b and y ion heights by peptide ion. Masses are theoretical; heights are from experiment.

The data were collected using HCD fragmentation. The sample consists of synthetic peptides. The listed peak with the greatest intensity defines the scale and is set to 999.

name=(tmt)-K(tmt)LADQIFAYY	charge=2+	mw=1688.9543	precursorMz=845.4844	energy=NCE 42
          MZ            I        label
     182.081           45           y1
     345.145           60           y2
     507.821          999       b5(2+)
     564.363          254       b6(2+)
     587.428          104           b1
     637.897           75       b7(2+)
     700.512           45           b2
     886.576          209           b4
    1014.635          134           b5
    1127.719           30           b6

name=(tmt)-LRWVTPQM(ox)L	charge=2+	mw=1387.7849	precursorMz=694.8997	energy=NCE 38
          MZ            I        label
     132.102           50           y1
     279.137          170           y2
     392.755           40       b4(2+)
     407.196           20           y3
     443.279          200       b5(2+)
     491.805           80       b6(2+)
     499.355           60           b2
     504.249          150           y4
     555.835          999       b7(2+)
     605.296           30           y5
     629.352          100       b8(2+)
     685.435           90           b3
     784.503          110           b4
     885.551          290           b5
    1110.662          170           b7

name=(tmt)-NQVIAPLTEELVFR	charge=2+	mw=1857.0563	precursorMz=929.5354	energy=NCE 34
          MZ            I        label
     175.119          370           y1
     322.187           50           y2
     344.213          490           b1
     421.256           50           y3
     472.272          969           b2
     534.340          250           y4
     571.340          999           b3
     663.382          160           y5
     684.424          729           b4
     755.461          999           b5
     893.473           80           y7
     965.598           70           b7
    1103.609          559           y9
    1174.647          490          y10
    1287.731          539          y11
    1324.731           70          b10
    1386.799          200          y12
    1514.858           90          y13

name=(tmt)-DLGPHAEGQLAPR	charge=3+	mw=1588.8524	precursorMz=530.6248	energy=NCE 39
          MZ            I        label
     175.119           50           y1
     272.172           90           y2
     343.209           70           y3
     345.197          170           b1
     375.211          460       b5(2+)
     410.729          100       b6(2+)
     456.293           80           y4
     458.281          100           b2
     475.251           80       b7(2+)
     489.759           40       y9(2+)
     503.761           60       b8(2+)
     515.303          999           b3
     538.286           20      y10(2+)
     566.797           10      y11(2+)
     567.791           80       b9(2+)
     584.352           40           y5
     612.355          150           b4
     623.339           20      y12(2+)
     624.333           20      b10(2+)
     641.373          210           y6
     749.414           20           b5
     770.416          160           y7
     841.453          210           y8
     978.512           40           y9

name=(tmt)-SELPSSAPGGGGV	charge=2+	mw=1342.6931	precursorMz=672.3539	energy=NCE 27
          MZ            I        label
     118.086           20           y1
     175.108           30           y2
     232.129           20           y3
     289.151           30           y4
     346.172           30           y5
     443.225          999           y6
     446.245           80           b2
     514.262           50           y7
     559.329          230           b3
     743.414           50           b5
     785.379           20          y10
     830.446          150           b6
     901.483          579           b7
    1055.557           20           b9
    1112.578           20          b10
    1226.621           10          b12

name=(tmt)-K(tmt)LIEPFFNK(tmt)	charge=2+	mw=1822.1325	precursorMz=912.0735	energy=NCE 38
          MZ            I        label
     376.276          509           y1
     471.823           70       b4(2+)
     490.319          290           y2
     520.349           30       b5(2+)
     587.428          789           b1
     593.884           70       b6(2+)
     637.387          230           y3
     667.418           20       b7(2+)
     700.512          460           b2
     784.456           70           y4
     813.596          450           b3
     881.508          999           y5
     942.639          759           b4
    1010.551          230           y6
    1123.635          120           y7
    1186.760           80           b6
    1236.719          160           y8
    1333.828           40           b7
    1447.871           60           b8

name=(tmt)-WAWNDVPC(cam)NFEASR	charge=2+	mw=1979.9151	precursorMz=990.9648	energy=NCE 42
          MZ            I        label
     175.119          480           y1
     262.151          100           y2
     333.188          430           y3
     416.250          999           b1
     462.231           90           y4
     487.287          619           b2
     609.299          110           y5
     673.366          150           b3
     723.342           80           y6
     787.409           90           b4
     883.373           50           y7
     902.436          709           b5
     980.425          310           y8
    1001.504          120           b6
    1079.494          400           y9
    1194.521           20          y10
    1308.564           30          y11
    1494.643           30          y12
    1565.680           30          y13

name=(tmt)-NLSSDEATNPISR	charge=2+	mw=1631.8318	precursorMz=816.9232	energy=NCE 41
          MZ            I        label
     175.119          529           y1
     262.151          170           y2
     344.213          999           b1
     375.235           20           y3
     457.297          320           b2
     472.288          390           y4
     544.329          230           b3
     586.331          120           y5
     631.361          110           b4
     687.378           60           y6
     746.388          539           b5
     758.416          230           y7
     875.431          360           b6
     887.458          400           y8
     946.468          200           b7
    1002.485           50           y9
    1047.516           90           b8
    1089.517           70          y10
    1161.558          140           b9
    1176.549          120          y11
    1289.633           60          y12
    1458.727           50          b12

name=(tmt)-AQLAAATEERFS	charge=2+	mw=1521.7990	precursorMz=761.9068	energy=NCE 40
          MZ            I        label
     253.118          110           y2
     301.207          839           b1
     409.219          280           y3
     429.266          999           b2
     538.262          380           y4
     542.350          450           b3
     613.387          559           b4
     635.851          100      b10(2+)
     667.305           40           y5
     684.424          470           b5
     755.461          270           b6
     768.352           40           y6
     856.509           80           b7
     910.427           70           y8
     981.464          120           y9
     985.552           60           b8
    1094.548           60          y10
    1114.594           50           b9
    1222.606           60          y11

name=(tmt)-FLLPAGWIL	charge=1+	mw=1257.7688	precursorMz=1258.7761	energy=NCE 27
          MZ            I        label
     377.239           80           b1
     490.323          280           b2
     603.407          999           b3
     656.377          260           y6
     769.461           40           y7
     771.497          130           b5
     828.518          130           b6
    1014.597          220           b7
    1127.682          240           b8

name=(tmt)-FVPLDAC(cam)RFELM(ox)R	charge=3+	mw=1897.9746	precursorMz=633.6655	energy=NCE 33
          MZ            I        label
     175.119          310           y1
     322.154           13           y2
     377.239          230           b1
     434.229           13       y6(2+)
     435.238           95           y3
     476.307          621           b2
     549.763          999       y8(2+)
     564.281           40           y4
     594.823          108       b8(2+)
     668.358           40       b9(2+)
     686.444           54           b4
     711.349           40           y5
     712.345           67      y11(2+)
     732.879          216      b10(2+)
     761.879           27      y12(2+)
     789.421          122      b11(2+)
     801.471          540           b5
     862.939           67      b12(2+)

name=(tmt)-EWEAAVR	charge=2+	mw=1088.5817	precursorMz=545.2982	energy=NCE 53
          MZ            I        label
     175.119          999           y1
     274.187           80           y2
     345.224           50           y3
     359.213          679           b1
     416.262          160           y4
     545.292          290           b2
     674.335          480           b3
     731.383           30           y6
     745.372          120           b4
     816.409           10           b5

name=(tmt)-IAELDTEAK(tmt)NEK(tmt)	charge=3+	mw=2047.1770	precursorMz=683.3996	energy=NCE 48
          MZ            I        label
     343.254          999           b1
     376.276          529           y1
     414.291          629           b2
     505.318          220           y2
     524.332           80       y5(2+)
     543.334          809           b3
     619.361          340           y3
     639.377           50       y7(2+)
     656.418          170           b4
     771.445          519           b5
     772.440          150      b10(2+)
     872.493          120           b6
    1001.535          140           b7
    1072.572           40           b8